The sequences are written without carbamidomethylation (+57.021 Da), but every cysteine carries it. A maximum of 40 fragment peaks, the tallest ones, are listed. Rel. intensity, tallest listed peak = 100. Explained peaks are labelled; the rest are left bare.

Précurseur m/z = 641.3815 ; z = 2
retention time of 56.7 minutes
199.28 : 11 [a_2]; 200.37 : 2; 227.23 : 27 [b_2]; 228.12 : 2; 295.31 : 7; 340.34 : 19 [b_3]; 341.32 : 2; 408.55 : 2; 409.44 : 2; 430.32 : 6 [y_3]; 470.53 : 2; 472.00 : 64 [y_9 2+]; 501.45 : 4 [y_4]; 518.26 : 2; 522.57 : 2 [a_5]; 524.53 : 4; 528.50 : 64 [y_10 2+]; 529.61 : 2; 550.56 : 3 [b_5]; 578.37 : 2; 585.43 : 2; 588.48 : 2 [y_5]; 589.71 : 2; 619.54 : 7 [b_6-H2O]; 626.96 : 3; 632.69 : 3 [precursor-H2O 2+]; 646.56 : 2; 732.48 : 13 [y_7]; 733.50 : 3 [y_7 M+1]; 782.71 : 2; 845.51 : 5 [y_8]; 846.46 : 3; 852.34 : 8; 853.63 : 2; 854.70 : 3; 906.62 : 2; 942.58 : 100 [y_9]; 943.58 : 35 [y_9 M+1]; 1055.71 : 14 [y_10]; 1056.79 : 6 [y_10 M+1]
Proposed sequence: LLLPLSGSAPWK [high, 99%]
Molecular formula: C62H100N14O15
Precursor error: -0.6 ppm
Cleavages seen: 7 of 11
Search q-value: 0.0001
Protein match: Uncharacterized protein (Tb11.01.6620, Q381T7)
Position in protein: 124-135
Order not fixed by the main ion series: S6-G7, P10-K12

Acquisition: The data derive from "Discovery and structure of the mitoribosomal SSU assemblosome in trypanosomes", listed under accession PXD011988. The sample was obtained from Trypanosoma brucei brucei TREU927. Sample details: strain: TREU927; material: affinity-purified mitoribosomal small subunit assembly intermediate. The proteins had been digested by trypsin. The mass spectrometer used for acquisition was LTQ Orbitrap Elite. Expect fragment mass errors of up to 0.5 m/z.